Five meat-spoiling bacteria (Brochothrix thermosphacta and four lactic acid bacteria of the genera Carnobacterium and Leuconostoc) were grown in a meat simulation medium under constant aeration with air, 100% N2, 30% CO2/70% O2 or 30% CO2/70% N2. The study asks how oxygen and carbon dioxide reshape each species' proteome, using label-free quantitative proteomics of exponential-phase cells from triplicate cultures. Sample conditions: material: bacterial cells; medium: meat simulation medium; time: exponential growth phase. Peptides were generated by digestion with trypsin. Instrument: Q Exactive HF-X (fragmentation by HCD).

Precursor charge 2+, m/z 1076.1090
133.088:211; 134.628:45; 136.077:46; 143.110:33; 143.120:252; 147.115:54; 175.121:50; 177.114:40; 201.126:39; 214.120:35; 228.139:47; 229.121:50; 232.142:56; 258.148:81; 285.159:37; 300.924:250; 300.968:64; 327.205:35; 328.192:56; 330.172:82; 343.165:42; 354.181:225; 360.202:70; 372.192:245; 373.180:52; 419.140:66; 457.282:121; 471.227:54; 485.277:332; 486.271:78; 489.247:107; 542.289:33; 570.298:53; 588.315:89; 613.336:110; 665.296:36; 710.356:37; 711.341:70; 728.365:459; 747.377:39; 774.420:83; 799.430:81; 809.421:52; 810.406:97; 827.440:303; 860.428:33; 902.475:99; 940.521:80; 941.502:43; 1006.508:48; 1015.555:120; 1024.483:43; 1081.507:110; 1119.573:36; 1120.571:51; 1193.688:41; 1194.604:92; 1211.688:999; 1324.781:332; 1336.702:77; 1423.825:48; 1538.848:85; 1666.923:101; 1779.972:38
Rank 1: (+57.02)-ISNIQDVLPVLQSVVEQGR, weak, 60%
Fragment annotation: a1 = 143.120; y1 = 175.121; int VE-CO = 201.126; int VE = 229.121; y2 = 232.142; b2 = 258.148; int DVL = 328.192; int QDV = 343.165; b3-H2O = 354.181; y3 = 360.202; b3 = 372.192; a4 = 457.282; int NIQD = 471.227; b4 = 485.277; y4 = 489.247; y5-H2O = 570.298; y5 = 588.315; b5 = 613.336; b6-H2O = 710.356; b6-NH3 = 711.341; b6 = 728.365; y7 = 774.420; b7-H2O = 809.421; b7-NH3 = 810.406; b7 = 827.440; y8 = 902.475; b8 = 940.521; y9 = 1015.555; y11-H2O = 1193.688; y11 = 1211.688; y12 = 1324.781; y13 = 1423.825; y15 = 1666.923